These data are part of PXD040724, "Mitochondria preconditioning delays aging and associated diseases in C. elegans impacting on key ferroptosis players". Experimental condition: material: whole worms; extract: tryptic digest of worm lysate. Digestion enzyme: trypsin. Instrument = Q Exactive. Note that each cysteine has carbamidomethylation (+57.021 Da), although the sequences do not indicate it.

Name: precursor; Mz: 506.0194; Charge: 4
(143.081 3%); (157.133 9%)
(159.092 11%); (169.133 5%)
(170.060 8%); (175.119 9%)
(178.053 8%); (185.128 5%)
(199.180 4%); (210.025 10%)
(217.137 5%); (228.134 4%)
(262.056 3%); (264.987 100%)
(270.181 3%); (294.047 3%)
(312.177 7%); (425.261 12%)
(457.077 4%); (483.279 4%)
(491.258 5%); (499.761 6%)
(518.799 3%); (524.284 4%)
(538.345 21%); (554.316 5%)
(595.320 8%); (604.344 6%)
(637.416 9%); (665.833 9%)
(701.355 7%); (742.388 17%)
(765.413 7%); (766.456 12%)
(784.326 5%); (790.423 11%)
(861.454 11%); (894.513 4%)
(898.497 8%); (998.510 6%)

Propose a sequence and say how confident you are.
WAGKDENIAAAQEVLLHR [0.99]

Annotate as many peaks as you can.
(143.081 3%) unassigned; (157.133 9%) unassigned
(159.092 11%) immonium W; (169.133 5%) unassigned
(170.060 8%) unassigned; (175.119 9%) y1
(178.053 8%) unassigned; (185.128 5%) unassigned
(199.180 4%) unassigned; (210.025 10%) unassigned
(217.137 5%) unassigned; (228.134 4%) unassigned
(262.056 3%) unassigned; (264.987 100%) unassigned
(270.181 3%) unassigned; (294.047 3%) unassigned
(312.177 7%) y2; (425.261 12%) y3
(457.077 4%) unassigned; (483.279 4%) y8 2+
(491.258 5%) unassigned; (499.761 6%) unassigned
(518.799 3%) y9 2+; (524.284 4%) unassigned
(538.345 21%) y4; (554.316 5%) y10 2+
(595.320 8%) unassigned; (604.344 6%) unassigned
(637.416 9%) y5; (665.833 9%) unassigned
(701.355 7%) unassigned; (742.388 17%) unassigned
(765.413 7%) unassigned; (766.456 12%) y6
(784.326 5%) b7-NH3; (790.423 11%) unassigned
(861.454 11%) unassigned; (894.513 4%) y7
(898.497 8%) unassigned; (998.510 6%) unassigned

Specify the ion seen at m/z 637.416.
m/z 637.416 = y5; the last 5 residues (VLLHR), charge 1+.